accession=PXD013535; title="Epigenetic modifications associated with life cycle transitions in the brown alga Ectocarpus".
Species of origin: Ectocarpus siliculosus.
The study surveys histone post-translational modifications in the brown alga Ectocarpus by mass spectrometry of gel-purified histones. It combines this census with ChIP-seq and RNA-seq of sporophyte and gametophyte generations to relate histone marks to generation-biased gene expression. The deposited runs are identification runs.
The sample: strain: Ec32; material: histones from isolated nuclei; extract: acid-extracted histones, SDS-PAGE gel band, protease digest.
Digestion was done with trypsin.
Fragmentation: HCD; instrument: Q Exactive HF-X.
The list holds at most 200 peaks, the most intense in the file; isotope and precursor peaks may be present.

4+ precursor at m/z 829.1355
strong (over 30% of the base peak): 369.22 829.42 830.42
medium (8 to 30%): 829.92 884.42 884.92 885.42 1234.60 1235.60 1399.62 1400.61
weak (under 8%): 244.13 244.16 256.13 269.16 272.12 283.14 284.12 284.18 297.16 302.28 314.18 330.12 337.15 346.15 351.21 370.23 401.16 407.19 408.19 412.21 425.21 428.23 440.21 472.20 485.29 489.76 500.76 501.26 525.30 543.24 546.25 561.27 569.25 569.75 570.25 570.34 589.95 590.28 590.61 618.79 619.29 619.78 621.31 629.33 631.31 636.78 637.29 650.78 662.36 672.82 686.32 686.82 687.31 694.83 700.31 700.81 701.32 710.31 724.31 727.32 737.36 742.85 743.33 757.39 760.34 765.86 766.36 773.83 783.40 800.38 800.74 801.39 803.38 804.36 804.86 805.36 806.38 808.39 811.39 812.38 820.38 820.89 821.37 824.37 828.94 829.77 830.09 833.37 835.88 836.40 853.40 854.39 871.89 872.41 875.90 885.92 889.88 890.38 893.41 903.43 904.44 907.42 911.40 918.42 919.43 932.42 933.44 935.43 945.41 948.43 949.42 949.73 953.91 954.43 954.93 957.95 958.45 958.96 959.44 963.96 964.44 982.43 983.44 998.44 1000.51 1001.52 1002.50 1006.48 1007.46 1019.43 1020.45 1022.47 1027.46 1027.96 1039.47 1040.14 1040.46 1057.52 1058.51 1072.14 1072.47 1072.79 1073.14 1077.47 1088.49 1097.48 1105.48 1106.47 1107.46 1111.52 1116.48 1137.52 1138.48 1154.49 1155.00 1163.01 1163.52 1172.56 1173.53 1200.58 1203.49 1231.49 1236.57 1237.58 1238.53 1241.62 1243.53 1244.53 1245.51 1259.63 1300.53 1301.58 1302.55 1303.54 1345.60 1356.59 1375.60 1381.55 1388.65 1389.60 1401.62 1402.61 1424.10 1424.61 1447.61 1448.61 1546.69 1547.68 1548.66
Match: VPASVHAC[Propionamide]GLDDYFPADKIHSGESDFDPPR
ID confidence: 35%
Peak annotations:
256.13 internal PAS
284.12 internal PAD
351.21 y3-H2O
369.22 y3
370.23 y3 isotope
401.16 internal GLDD
408.19 y7-H2O^2
412.21 internal PADK
525.30 internal PADKI
561.27 b11^2
589.95 y16^3
590.28 y16^3 isotope
618.79 b12^2
619.29 b12^2 isotope
631.31 y5
662.36 b7
700.31 b13^2
700.81 b13^2 isotope
701.32 b13^2 2nd isotope
742.85 y13^2
800.38 y14^2
833.37 y7
835.88 y15^2
836.40 b8
875.90 y16-NH3^2
884.42 y16^2
884.92 y16^2 isotope
885.42 y16^2 2nd isotope
885.92 y16^2 3rd isotope
893.41 b9
945.41 y8-NH3
949.42 y17-NH3^2
957.95 y17^2
958.45 y17^2 isotope
958.96 y17^2 2nd isotope
982.43 b27^3
1019.43 y9
1039.47 y18^2
1072.14 y29^3
1072.47 y29^3 isotope
1072.79 y29^3 2nd isotope
1073.14 y29^3 3rd isotope
1088.49 y19-NH3^2
1106.47 y10
1154.49 y20^2
1155.00 y20^2 isotope
1236.57 b12
1237.58 b12 isotope
1243.53 y11
1244.53 y11 isotope
1356.59 y12
1399.62 b13
1400.61 b13 isotope
1401.62 b13 2nd isotope
1546.69 b14